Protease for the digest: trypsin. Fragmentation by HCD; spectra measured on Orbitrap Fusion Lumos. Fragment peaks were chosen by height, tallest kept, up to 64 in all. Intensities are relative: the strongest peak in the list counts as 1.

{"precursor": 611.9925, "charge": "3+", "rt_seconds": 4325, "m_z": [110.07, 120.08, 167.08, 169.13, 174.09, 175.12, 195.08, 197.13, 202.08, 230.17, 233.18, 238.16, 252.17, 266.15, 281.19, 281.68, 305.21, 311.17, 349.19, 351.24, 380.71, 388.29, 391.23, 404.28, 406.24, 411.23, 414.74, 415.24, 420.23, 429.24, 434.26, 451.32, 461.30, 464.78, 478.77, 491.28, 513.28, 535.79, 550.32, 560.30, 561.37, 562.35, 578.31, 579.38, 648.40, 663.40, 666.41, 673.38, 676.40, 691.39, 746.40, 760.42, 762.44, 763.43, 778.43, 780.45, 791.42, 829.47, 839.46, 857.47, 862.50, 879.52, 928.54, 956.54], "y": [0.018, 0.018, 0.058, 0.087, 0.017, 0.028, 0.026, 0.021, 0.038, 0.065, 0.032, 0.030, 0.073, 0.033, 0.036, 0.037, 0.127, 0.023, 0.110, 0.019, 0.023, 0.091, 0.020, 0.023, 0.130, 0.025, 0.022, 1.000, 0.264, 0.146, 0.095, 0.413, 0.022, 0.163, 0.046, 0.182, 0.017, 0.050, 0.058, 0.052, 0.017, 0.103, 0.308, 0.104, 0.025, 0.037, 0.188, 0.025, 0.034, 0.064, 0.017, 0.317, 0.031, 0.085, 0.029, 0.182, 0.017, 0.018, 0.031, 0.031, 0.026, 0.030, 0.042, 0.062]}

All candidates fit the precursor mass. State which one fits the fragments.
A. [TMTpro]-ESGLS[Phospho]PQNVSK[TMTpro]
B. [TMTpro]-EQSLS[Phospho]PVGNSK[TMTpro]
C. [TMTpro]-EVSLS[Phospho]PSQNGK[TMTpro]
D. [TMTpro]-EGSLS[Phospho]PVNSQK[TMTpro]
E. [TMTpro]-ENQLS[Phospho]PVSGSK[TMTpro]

Option D. Counting the matched b and y ions gives 5 for A, 3 for B, 2 for C, 9 for D and 2 for E.

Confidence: secure, 99%
Peak assignments:
169.13: int. PV-CO
174.09: int. NS-CO
197.13: int. PV
202.08: int. NS
281.68: y2-NH3++
305.21: cleaved tag
311.17: int. PVN
434.26: b1
451.32: y1
491.28: b2
550.32: a3
560.30: b3-H2O
561.37: y2-H2O
562.35: y2-NH3
578.31: b3
579.38: y2
648.40: y3-H2O
663.40: a4
666.41: y3
673.38: b4-H2O
691.39: b4
760.42: b5-H3PO4
762.44: y4-H2O
763.43: y4-NH3
780.45: y4
857.47: b6-H3PO4
862.50: y5-NH3
879.52: y5
956.54: b7-H3PO4